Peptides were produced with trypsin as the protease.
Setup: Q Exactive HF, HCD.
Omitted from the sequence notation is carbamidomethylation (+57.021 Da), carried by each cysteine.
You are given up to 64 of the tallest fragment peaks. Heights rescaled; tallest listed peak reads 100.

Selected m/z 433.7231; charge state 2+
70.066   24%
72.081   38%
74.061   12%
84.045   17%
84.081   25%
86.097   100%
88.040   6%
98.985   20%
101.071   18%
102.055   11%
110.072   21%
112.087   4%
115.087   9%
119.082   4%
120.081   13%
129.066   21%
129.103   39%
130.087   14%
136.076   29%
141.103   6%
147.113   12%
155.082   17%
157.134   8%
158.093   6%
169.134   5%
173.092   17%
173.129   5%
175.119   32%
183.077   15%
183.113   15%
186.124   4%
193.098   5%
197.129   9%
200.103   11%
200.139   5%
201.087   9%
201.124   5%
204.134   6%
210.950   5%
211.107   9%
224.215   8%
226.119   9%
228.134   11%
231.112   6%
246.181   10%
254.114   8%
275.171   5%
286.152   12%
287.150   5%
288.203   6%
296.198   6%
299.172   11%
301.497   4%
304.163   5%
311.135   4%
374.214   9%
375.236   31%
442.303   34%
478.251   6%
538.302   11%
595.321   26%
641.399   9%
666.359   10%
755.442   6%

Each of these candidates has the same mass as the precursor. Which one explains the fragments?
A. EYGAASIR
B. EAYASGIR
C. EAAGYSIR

(C)

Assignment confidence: 0.99
Peak annotations: y1 175.12, y2 288.20, y3 375.24, y4 538.30, y5 595.32, y6 666.36, b2 201.09, y1-NH3 158.09, b2-H2O 183.08, b3-H2O 254.11, b4-H2O 311.14, a1 102.06, a2 173.09, internal AAG 200.10, immonium E-H2O 84.05, immonium L/I 86.10, immonium R-NH3 112.09, immonium Y 136.08